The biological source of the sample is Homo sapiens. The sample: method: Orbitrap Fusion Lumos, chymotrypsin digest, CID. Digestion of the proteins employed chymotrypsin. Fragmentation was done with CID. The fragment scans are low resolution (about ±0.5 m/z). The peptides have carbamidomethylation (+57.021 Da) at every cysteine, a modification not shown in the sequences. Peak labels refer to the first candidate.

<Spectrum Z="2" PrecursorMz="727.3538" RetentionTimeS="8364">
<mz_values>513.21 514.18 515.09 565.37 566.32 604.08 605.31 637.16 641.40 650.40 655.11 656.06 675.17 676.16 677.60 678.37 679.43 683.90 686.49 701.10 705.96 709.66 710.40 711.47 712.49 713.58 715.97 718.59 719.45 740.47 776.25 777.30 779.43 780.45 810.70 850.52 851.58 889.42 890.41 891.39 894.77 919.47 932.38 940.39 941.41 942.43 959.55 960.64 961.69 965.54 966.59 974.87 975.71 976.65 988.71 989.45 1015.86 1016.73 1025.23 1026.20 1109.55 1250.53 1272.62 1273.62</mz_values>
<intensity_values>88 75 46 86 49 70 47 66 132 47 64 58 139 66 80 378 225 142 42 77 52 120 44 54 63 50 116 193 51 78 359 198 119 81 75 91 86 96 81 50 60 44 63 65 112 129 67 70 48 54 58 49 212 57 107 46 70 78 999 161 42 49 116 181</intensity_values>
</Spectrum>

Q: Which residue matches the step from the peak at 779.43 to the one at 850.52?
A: Difference 71.09, in line with alanine (A) (residue mass 71.04).

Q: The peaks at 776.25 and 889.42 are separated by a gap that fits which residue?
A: The distance between the peaks is 113.17, which fits the residue mass of leucine or isoleucine (L/I), 113.08.

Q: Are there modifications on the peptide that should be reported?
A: No.

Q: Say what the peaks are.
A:
* 565.37 = b5
* 604.08 = y5
* 650.40 = a6
* 675.17 = y6
* 676.16 = y6+i
* 678.37 = b6
* 718.59 = parent-18^2
* 776.25 = y7
* 777.30 = y7+i
* 779.43 = b7
* 850.52 = b8
* 889.42 = y8
* 965.54 = b9
* 1109.55 = b11
* 1272.62 = b12

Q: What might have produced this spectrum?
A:
1. AWPPLLTADSGYY 0.99

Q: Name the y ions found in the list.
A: y5, y6, y7 and y8.